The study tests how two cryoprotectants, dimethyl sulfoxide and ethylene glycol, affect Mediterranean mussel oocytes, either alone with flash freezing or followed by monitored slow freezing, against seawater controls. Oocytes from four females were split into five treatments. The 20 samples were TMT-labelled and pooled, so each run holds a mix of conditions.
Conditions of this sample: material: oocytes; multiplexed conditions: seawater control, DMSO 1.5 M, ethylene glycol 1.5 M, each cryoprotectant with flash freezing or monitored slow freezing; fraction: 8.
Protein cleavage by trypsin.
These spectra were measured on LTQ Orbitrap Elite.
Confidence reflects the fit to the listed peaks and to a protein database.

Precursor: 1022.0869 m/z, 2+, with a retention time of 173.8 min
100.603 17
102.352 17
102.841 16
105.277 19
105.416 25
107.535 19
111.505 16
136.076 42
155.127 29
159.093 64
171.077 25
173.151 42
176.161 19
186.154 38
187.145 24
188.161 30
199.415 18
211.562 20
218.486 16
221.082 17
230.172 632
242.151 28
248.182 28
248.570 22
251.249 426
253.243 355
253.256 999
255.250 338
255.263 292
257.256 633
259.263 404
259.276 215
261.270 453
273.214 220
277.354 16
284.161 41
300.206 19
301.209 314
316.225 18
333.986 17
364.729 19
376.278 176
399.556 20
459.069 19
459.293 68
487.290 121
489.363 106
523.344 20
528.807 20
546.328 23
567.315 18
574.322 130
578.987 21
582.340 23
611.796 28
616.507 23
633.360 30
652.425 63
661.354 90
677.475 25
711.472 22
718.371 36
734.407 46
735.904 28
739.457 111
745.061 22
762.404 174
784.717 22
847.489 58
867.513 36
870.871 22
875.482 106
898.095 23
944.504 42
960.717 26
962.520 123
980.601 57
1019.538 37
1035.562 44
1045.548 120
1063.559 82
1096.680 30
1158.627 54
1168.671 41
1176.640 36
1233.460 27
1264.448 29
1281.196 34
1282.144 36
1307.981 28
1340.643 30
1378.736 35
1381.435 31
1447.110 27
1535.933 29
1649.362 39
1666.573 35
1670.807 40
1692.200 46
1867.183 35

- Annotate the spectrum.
  376.278 = y1 +K[+229.1629] | 489.363 = y2 +I | 652.425 = y3 +Y | 739.457 = y4 +S | 867.513 = y5 +Q | 980.601 = y6 +L | 1168.671 = y8 +ST | 301.209 = b1 +[+229.1629]-A | 487.290 = b2 +W | 574.322 = b3 +S | 661.354 = b4 +S | 762.404 = b5 +T | 875.482 = b6 +L | 962.520 = b7 +S | 1063.559 = b8 +T | 1176.640 = b9 +L | 944.504 = b7-18 | 1045.548 = b8-18 | 1158.627 = b9-18 | 273.214 = a1 | 459.293 = a2 | 546.328 = a3 | 633.360 = a4 | 734.407 = a5 | 847.489 = a6 | 136.076 = immonium Y | 159.093 = immonium W | 230.172 = cleaved tag

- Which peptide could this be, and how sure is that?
  [+229.1629]-AWSSTLSTLQSYIK[+229.1629]
How sure: almost certain

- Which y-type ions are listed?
  y1, y2, y3, y4, y5, y6 and y8.

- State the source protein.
  Adenylyl cyclase-associated protein (MGAL_10B040903, A0A8B6D2D4), residues 88 to 101.